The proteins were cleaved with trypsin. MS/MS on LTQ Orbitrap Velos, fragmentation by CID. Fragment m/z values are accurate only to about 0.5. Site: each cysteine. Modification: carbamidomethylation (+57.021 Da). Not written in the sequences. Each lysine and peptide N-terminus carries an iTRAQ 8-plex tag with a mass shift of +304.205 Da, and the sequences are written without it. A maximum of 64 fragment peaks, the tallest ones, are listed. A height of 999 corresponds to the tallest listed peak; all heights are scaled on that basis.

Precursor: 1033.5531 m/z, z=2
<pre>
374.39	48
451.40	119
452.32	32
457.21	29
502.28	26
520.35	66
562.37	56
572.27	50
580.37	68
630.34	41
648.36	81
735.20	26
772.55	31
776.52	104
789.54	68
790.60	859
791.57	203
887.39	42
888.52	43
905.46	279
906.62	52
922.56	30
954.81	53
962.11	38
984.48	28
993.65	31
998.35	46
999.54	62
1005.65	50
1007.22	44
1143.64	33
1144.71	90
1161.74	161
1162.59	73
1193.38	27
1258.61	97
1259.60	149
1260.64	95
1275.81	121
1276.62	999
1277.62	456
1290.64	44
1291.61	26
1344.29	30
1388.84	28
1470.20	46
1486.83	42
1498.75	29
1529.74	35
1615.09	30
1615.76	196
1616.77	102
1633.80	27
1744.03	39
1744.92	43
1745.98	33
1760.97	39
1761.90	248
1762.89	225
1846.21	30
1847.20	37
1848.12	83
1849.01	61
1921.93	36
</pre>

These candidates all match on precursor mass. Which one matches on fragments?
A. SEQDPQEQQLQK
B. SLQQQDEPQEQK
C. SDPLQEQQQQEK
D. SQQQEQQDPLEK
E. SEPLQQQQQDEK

Selected: D, SQQQEQQDPLEK. How many b and y ions does each candidate match? 2 for A, 2 for B, 4 for C, 12 for D and 4 for E.

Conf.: 99%
Ions assigned: [(451.40, "y1"), (580.37, "y2"), (790.60, "y4"), (1290.64, "y8"), (520.35, "b2"), (648.36, "b3"), (776.52, "b4"), (1276.62, "b8"), (1486.83, "b10"), (1615.76, "b11"), (562.37, "y2-18"), (772.55, "y4-18"), (1529.74, "y10-17"), (502.28, "b2-18"), (630.34, "b3-18"), (887.39, "b5-18"), (1258.61, "b8-18"), (1259.60, "b8-17"), (1005.65, "a6"), (905.46, "b5 or y5"), (1144.71, "y7-17 or b7-17"), (1161.74, "y7 or b7"), (452.32, "y1 M+1"), (791.57, "y4 M+1"), (1260.64, "b8-17 M+1"), (1277.62, "b8 M+1"), (1291.61, "y8 M+1"), (1616.77, "b11 M+1")]